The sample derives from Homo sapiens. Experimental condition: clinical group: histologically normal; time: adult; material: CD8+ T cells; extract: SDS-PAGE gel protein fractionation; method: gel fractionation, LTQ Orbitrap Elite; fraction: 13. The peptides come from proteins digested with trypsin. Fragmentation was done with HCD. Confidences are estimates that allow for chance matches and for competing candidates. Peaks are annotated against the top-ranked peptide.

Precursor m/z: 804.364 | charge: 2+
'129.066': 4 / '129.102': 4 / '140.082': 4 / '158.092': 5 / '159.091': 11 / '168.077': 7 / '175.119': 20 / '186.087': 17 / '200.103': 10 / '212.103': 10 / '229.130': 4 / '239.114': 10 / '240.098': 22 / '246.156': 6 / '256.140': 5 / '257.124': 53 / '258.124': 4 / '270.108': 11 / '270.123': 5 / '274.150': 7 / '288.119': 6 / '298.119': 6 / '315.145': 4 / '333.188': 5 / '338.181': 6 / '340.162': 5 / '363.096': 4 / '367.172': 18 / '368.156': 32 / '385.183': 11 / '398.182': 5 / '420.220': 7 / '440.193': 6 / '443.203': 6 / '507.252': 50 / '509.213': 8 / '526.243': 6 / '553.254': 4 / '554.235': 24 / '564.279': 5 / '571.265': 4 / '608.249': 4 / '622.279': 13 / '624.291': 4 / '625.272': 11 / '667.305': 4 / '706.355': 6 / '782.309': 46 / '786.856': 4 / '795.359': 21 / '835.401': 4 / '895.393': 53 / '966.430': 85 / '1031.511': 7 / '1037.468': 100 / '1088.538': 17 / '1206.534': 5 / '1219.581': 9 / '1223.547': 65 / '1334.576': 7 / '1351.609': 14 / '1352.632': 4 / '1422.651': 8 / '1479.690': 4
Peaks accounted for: 175.119 (y1 +R) | 246.156 (y2 +A) | 333.188 (y3 +S) | 420.220 (y4 +S) | 507.252 (y5 +S) | 622.279 (y6 +D) | 782.309 (y7 +C[+57.0215]) | 895.393 (y8 +L) | 966.430 (y9 +A) | 1037.468 (y10 +A) | 1223.547 (y11 +W) | 1351.609 (y12 +Q) | 1422.651 (y13 +A) | 186.087 (b2 +QG) | 257.124 (b3 +A) | 385.183 (b4 +Q) | 571.265 (b5 +W) | 1334.576 (y12-NH3) | 667.305 (y12-H2O^2) | 168.077 (b2-H2O) | 239.114 (b3-H2O) | 240.098 (b3-NH3) | 367.172 (b4-H2O) | 368.156 (b4-NH3) | 553.254 (b5-H2O) | 554.235 (b5-NH3) | 624.291 (b6-H2O) | 625.272 (b6-NH3) | 158.092 (a2) | 229.130 (a3) | 795.359 (prec-H2O^2) | 129.066 (internal GA) | 200.103 (internal AQ) | 258.124 (internal WA) | 315.145 (internal QW) | 363.096 (internal C[+57.0215]DS) | 443.203 (internal GAQW) | 159.091 (imm. W)
First choice: QGAQWAALC[+57.0215]DSSSAR
Probability correct: 99%
Modified residues: carbamidomethylation on C9 | Calculated monoisotopic mass: 1606.7158 Da | Intensity explained: 83% | Backbone bonds with an ion: 13 of 14 | Protein match: T-cell surface glycoprotein CD5 (CD5, P06127) | Residues: 293-307 | Species: Homo sapiens | Neutral mass: 1606.713 Da | Order taken from the database: Q1-G2